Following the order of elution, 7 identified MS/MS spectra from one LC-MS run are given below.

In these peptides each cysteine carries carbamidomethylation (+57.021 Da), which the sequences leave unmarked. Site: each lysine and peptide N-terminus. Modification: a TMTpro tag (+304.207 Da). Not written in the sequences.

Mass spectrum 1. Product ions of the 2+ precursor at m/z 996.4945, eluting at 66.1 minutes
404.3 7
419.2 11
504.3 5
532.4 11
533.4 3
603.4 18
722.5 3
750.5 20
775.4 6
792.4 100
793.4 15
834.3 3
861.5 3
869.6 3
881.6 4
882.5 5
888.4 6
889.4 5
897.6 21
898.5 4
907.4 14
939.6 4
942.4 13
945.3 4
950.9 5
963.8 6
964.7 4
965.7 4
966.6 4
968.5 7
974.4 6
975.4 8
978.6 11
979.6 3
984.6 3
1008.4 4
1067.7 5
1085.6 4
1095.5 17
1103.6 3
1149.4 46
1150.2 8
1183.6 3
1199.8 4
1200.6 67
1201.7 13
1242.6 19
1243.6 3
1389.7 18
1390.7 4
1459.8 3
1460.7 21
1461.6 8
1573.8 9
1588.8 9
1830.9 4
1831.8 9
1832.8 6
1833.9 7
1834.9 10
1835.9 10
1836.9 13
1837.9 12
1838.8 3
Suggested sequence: NIAFFSTN[Deamidated]CVEGTAR, 99%
Mass error: +0.1 ppm | Intensity explained: 65% | Species: Homo sapiens
Peaks accounted for: 404.3 [y4] | 419.2 [b1] | 504.3 [a2] | 532.4 [b2] | 603.4 [b3] | 722.5 [a4] | 750.5 [b4] | 775.4 [y7-17] | 792.4 [y7] | 793.4 [y7 M+1] | 869.6 [a5] | 897.6 [b5] | 898.5 [b5 M+1] | 907.4 [y8] | 966.6 [b6-18] | 984.6 [b6] | 1008.4 [y9] | 1067.7 [b7-18] | 1085.6 [b7] | 1095.5 [y10] | 1183.6 [b8-17] | 1200.6 [b8] | 1201.7 [b8 M+1] | 1242.6 [y11] | 1243.6 [y11 M+1] | 1389.7 [y12] | 1390.7 [y12 M+1] | 1459.8 [b10] | 1460.7 [y13] | 1461.6 [y13 M+1] | 1573.8 [y14] | 1588.8 [b11]

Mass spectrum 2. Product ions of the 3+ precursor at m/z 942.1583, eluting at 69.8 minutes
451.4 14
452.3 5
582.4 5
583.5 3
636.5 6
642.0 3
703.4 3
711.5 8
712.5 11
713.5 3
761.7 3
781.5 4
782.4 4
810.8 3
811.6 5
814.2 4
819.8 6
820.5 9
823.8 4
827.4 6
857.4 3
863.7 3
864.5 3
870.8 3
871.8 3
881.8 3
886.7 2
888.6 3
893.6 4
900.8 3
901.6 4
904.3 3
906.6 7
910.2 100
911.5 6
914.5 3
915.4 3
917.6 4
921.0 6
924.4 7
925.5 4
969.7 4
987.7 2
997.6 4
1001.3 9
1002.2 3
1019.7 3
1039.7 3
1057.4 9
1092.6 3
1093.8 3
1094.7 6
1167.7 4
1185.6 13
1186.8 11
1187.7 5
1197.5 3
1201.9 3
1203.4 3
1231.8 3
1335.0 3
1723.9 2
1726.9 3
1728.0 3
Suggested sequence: YSILSESTPGSLSGTEQAEMK at M+1, 98%
Intensity explained: 22% | Species: Homo sapiens
Peaks accounted for: 451.4 [y1] | 452.3 [y1 M+1] | 582.4 [y2] | 711.5 [y3] | 781.5 [b4] | 782.4 [y4] | 997.6 [b6] | 1039.7 [y6] | 1057.4 [b18^2] | 1167.7 [b8-18] | 1185.6 [b8] | 1186.8 [b8 M+1] | 1197.5 [y8]

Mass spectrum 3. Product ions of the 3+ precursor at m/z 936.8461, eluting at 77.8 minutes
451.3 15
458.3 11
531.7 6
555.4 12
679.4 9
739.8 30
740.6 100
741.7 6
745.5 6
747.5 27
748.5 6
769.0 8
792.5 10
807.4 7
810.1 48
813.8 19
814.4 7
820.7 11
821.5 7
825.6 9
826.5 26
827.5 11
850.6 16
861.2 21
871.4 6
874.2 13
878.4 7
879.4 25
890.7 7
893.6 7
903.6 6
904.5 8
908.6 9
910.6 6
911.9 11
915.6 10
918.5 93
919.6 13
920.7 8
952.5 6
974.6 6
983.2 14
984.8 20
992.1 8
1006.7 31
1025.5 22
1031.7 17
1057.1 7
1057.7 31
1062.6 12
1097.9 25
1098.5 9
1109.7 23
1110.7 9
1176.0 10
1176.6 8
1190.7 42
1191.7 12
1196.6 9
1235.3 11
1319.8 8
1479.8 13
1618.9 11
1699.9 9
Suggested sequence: SGIGQPAFQPDSPLPSVSPALSPVR, 90%
Mass error: +0.8 ppm | Intensity explained: 34% | Species: Homo sapiens
Peaks accounted for: 458.3 [y4] | 555.4 [y11^2] | 745.5 [b12^2] | 747.5 [b5] | 748.5 [b5 M+1] | 810.1 [y16^2] | 826.5 [y8] | 850.6 [b14^2] | 874.2 [y17^2] | 908.6 [y9-17] | 915.6 [b7] | 983.2 [y19^2 or b17-18^2] | 992.1 [b17^2] | 1031.7 [y20^2] | 1062.6 [b8] | 1109.7 [y11] | 1110.7 [y11 M+1] | 1190.7 [b9] | 1191.7 [b9 M+1] | 1319.8 [y13] | 1618.9 [y16] | 1699.9 [b14]

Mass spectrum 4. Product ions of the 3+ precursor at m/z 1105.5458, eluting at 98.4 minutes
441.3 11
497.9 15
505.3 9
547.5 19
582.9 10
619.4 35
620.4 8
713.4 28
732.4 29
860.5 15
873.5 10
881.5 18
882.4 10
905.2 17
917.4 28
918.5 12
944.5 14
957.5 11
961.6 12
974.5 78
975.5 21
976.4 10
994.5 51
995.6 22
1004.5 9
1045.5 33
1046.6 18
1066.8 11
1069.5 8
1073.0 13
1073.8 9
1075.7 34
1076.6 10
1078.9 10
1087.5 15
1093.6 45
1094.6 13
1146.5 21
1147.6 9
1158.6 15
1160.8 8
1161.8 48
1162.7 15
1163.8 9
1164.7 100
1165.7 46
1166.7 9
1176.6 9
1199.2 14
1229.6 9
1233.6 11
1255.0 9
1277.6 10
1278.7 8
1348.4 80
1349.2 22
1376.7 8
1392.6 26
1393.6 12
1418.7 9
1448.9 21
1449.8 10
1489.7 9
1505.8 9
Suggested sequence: YMNPAIVAPDGFDIIDMTAGGQINSDQR at M+1, 99%
Intensity explained: 75% | Species: Homo sapiens
Peaks accounted for: 505.3 [y4] | 619.4 [y5] | 620.4 [y5 M+1] | 713.4 [b3] | 732.4 [y6] | 860.5 [y7] | 881.5 [b5] | 882.4 [b5 M+1] | 905.2 [b14^2] | 917.4 [y8] | 918.5 [y8 M+1] | 957.5 [y9-17] | 961.6 [b15^2] | 974.5 [y9] | 975.5 [y9 M+1] | 994.5 [b6] | 995.6 [b6 M+1] | 1045.5 [y10] | 1046.6 [y10 M+1] | 1075.7 [y20^2] | 1093.6 [b7] | 1094.6 [b7 M+1] | 1146.5 [y11] | 1160.8 [y22^2] | 1161.8 [b19-18^2] | 1164.7 [b8] | 1165.7 [b8 M+1] | 1199.2 [b20^2] | 1277.6 [y12] | 1278.7 [y12 M+1] | 1348.4 [b23^2] | 1376.7 [b10] | 1392.6 [y13] | 1393.6 [y13 M+1] | 1448.9 [b25^2] | 1505.8 [y14]

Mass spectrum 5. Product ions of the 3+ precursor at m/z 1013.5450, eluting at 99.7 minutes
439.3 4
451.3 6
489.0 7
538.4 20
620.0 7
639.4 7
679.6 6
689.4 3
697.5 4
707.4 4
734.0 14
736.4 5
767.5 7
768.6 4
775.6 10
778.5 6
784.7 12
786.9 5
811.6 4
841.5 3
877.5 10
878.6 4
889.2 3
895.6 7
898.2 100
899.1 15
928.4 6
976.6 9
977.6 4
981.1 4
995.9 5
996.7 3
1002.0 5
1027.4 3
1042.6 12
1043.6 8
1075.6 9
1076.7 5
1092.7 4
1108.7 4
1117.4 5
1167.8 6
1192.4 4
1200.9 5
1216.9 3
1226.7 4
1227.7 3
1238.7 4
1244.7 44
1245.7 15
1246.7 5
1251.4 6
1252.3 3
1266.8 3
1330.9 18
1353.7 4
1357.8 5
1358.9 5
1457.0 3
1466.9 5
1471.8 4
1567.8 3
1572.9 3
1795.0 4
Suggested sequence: DSTVAVVVYDITNLN[Deamidated]SFQQTSK, 90%
Mass error: +0.9 ppm | Intensity explained: 74% | Species: Homo sapiens
Peaks accounted for: 451.3 [y1] | 538.4 [y2] | 639.4 [y3] | 689.4 [b4-18] | 707.4 [b4] | 734.0 [b11^2] | 736.4 [y10^2] | 767.5 [y4] | 768.6 [y4 M+1] | 775.6 [b12-18^2] | 778.5 [b5] | 784.7 [b12^2] | 786.9 [y11^2] | 841.5 [b13^2] | 877.5 [b6] | 895.6 [y5] | 898.2 [b14^2] | 976.6 [b7] | 977.6 [b7 M+1] | 1042.6 [y6] | 1043.6 [y6 M+1] | 1075.6 [b8] | 1076.7 [b8 M+1] | 1200.9 [b19^2] | 1226.7 [y8-18] | 1227.7 [y8-18 M+1] | 1238.7 [b9] | 1244.7 [y8] | 1245.7 [y8 M+1] | 1251.4 [b20^2] | 1266.8 [y20^2] | 1353.7 [b10] | 1357.8 [y9] | 1358.9 [y9 M+1] | 1466.9 [b11] | 1471.8 [y10] | 1567.8 [b12] | 1572.9 [y11] | 1795.0 [b14]

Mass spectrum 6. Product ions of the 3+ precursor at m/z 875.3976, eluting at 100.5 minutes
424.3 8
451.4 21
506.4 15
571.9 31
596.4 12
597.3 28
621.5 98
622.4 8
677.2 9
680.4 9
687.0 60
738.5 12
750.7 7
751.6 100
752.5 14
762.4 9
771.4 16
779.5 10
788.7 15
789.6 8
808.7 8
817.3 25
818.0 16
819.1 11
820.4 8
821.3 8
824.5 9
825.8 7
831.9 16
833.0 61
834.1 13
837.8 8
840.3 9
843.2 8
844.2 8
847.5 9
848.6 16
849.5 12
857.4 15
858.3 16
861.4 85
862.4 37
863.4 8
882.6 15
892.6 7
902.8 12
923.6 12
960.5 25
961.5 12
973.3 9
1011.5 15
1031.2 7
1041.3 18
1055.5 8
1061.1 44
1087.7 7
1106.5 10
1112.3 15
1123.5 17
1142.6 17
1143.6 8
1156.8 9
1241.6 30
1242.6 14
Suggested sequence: DNSNLYMVMEYVPGGEMFSH, 90%
Mass error: -0.3 ppm | Intensity explained: 53%
Peaks accounted for: 571.9 [b7^2] | 621.5 [b3 or b8^2] | 687.0 [b9^2] | 751.6 [b10^2] | 833.0 [b11^2] | 848.6 [b5] | 861.4 [y8] | 862.4 [y8 M+1] | 882.6 [b12^2] | 960.5 [y9] | 961.5 [y9 M+1] | 1011.5 [b6] | 1123.5 [y10] | 1142.6 [b7] | 1143.6 [b7 M+1] | 1241.6 [b8] | 1242.6 [b8 M+1]

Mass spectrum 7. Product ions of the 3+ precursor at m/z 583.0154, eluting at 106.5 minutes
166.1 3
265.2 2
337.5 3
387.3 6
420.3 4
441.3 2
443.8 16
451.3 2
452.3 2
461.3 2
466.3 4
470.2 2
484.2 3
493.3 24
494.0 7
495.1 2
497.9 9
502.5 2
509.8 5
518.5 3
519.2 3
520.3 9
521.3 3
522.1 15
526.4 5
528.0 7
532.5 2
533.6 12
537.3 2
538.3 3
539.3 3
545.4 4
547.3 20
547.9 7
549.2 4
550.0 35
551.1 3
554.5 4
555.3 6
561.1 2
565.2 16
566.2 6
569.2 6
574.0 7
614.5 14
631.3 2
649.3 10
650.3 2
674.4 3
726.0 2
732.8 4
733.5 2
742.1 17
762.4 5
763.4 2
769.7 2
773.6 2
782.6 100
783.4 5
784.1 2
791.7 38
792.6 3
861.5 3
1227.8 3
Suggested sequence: AQAVVLVLEPGTVF, 90%
Mass error: -0.5 ppm | Intensity explained: 62% | Species: Homo sapiens
Peaks accounted for: 166.1 [y1] | 265.2 [y2] | 443.8 [b6^2] | 493.3 [b7^2] | 520.3 [y5] | 521.3 [y5 M+1] | 547.3 [a3] | 550.0 [b8^2] | 614.5 [b9^2] | 631.3 [y6-18] | 649.3 [y6] | 650.3 [y6 M+1] | 674.4 [b4] | 742.1 [b12^2] | 762.4 [y7] | 763.4 [y7 M+1] | 773.6 [b5] | 782.6 [b13-18^2] | 791.7 [b13^2] | 861.5 [y8] | 1227.8 [b9]

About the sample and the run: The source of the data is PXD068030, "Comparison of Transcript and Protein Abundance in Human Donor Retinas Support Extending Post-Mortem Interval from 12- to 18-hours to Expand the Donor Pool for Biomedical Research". Species of origin: Homo sapiens. Recorded for this sample: material: retina (macular punch inferior to fovea); mixed in multiplex: post-mortem interval 12 h and 18 h, 7 donors; fraction: high pH fraction 27% acetonitrile. Protein cleavage by trypsin. Instrument: Orbitrap Eclipse, CID. Fragment m/z values are accurate only to about 0.5.